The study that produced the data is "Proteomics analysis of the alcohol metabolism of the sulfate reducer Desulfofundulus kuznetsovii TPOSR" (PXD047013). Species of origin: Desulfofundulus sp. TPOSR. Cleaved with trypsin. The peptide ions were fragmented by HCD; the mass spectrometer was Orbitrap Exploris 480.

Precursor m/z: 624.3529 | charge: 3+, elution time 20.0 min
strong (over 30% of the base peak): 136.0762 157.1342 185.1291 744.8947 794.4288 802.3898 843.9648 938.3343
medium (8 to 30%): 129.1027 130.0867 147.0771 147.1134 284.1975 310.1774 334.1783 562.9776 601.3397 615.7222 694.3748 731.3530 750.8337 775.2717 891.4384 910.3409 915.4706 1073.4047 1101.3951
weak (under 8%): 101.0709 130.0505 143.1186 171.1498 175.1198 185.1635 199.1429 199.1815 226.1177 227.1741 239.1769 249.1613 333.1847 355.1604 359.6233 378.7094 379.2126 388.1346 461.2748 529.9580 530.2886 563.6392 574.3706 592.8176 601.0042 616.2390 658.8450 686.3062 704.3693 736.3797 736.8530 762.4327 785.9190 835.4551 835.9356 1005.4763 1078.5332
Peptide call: ALVVTADREENVIKSAR
Estimated confidence: 0.99
Molecular formula: C79H139N25O27; Share of listed intensity explained: 50%; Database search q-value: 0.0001; Protein match: Large ribosomal subunit protein uL4 (rplD, A0A1M6G7V7); Precursor neutral mass: 1870.037 Da; Residues the ladder does not order: A1-L2, R8-V12, I13-K14, S15-A16
Marked peaks:
175.1198 y1 +R
333.1847 y3 +SA
574.3706 y5 +IK
601.3397 y10²⁺
658.8450 y11²⁺ +D
694.3748 y12²⁺ +A
744.8947 y13²⁺ +T
794.4288 y14²⁺ +V
529.9580 y14³⁺
843.9648 y15²⁺ +V
562.9776 y15³⁺
185.1291 b2 +AL
284.1975 b3 +V
592.8176 y10-NH3²⁺
736.3797 y13-NH3²⁺
785.9190 y14-NH3²⁺
835.4551 y15-NH3²⁺
157.1342 a2
171.1498 internal VV-CO
199.1429 internal VV
530.2886 y14³⁺+i